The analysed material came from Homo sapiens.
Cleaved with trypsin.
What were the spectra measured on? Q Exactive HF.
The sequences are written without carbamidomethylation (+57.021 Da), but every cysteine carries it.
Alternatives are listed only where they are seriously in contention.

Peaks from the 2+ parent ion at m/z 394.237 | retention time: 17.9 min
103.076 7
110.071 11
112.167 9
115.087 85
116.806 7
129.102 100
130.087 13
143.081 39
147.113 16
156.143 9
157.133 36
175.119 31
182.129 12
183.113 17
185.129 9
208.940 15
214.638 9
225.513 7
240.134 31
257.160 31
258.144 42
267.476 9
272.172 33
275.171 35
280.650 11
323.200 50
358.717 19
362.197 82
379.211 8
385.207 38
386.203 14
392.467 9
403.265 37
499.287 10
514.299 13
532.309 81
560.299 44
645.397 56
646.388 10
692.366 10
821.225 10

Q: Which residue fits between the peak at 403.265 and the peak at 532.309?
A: The spacing comes out at 129.044. That corresponds to glutamate (E), residue mass 129.043.

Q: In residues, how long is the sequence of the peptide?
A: Its length is 7 residues.

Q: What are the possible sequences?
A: AAIEKQK
Confidence in the match: 99%
Other candidates: none

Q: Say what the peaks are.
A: 115.087 = a2; 129.102 = y1-H2O; 130.087 = y1-NH3; 143.081 = b2; 147.113 = y1; 157.133 = int AI-CO; 185.129 = int AI; 257.160 = b5 2+; 258.144 = y2-NH3; 275.171 = y2; 323.200 = y5 2+; 358.717 = y6 2+; 385.207 = b4; 386.203 = int EKQ; 403.265 = y3; 499.287 = int IEKQ; 514.299 = y4-H2O; 532.309 = y4; 645.397 = y5

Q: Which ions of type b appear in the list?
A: b2, b4 and b5.

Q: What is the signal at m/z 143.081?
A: The m/z 143.081 peak is b2, meaning the first 2 residues (AA), charge 1+.